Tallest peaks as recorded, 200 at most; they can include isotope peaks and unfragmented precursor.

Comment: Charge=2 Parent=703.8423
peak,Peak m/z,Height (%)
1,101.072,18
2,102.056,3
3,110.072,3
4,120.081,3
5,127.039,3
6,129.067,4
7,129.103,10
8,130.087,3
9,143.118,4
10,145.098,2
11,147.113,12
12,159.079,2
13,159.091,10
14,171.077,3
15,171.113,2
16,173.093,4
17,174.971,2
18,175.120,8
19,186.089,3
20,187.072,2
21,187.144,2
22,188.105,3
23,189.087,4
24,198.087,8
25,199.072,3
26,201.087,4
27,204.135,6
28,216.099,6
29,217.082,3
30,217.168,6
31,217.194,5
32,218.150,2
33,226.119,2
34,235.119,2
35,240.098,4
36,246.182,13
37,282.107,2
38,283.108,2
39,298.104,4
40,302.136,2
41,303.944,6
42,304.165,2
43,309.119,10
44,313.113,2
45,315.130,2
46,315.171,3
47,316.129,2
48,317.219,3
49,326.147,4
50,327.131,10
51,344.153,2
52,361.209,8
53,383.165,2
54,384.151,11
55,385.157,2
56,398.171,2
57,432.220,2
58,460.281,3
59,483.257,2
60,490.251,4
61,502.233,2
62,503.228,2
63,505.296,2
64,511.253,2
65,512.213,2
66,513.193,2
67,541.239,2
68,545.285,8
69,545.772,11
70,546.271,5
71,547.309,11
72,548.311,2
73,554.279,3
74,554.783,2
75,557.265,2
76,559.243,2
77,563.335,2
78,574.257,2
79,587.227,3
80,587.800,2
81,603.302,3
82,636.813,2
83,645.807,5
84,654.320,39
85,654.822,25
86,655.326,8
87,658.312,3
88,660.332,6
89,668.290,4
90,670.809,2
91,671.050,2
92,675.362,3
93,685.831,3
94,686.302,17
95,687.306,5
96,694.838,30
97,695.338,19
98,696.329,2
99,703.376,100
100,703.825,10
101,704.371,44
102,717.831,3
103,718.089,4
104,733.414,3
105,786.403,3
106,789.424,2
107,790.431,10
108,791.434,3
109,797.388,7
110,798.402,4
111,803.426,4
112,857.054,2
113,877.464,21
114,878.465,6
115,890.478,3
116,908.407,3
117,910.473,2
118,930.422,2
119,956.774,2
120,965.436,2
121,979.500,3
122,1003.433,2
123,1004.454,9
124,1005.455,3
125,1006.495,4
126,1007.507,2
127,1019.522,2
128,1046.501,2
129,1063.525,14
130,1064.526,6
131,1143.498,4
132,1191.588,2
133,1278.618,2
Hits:
* QSQGESGSVSVDVK [confident]
Modified residues: none
Formula: C56H95N17O25
Calculated monoisotopic mass: 1405.6685 Da
Bond coverage: 11 of 13
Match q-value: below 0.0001
Protein match: Synemin (Synm, Q70IV5)
Taxon: Mus musculus
Annotation: 101.07 a1, 102.06 imm E, 129.10 y1-H2O, 130.09 y1-NH3, 147.11 y1, 188.11 a2, 198.09 b2-H2O, 199.07 b2-NH3, 216.10 b2, 246.18 y2, 302.14 SVD internal, 315.13 QGE internal, 326.15 b3-H2O, 327.13 b3-NH3, 361.21 y3, 383.17 b4-H2O, 384.15 b4-NH3, 385.16 b4-NH3+i, 460.28 y4, 512.21 b5-H2O, 513.19 b5-NH3, 547.31 y5, 548.31 y5+i, 694.84 precursor-H2O²⁺, 695.34 precursor-H2O²⁺+i, 733.41 y7, 790.43 y8, 791.43 y8+i, 877.46 y9, 878.47 y9+i, 1046.50 y11-NH3, 1063.53 y11, 1064.53 y11+i, 1143.50 b12-H2O, 1191.59 y12, 1278.62 y13

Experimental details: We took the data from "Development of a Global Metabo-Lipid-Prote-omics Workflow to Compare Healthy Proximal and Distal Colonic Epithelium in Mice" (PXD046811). The sample originates from Mus musculus. Sample conditions: genotype: wild type; health: healthy. Enzyme used for proteolysis: trypsin. Instrument = Q Exactive HF-X; fragmentation = HCD.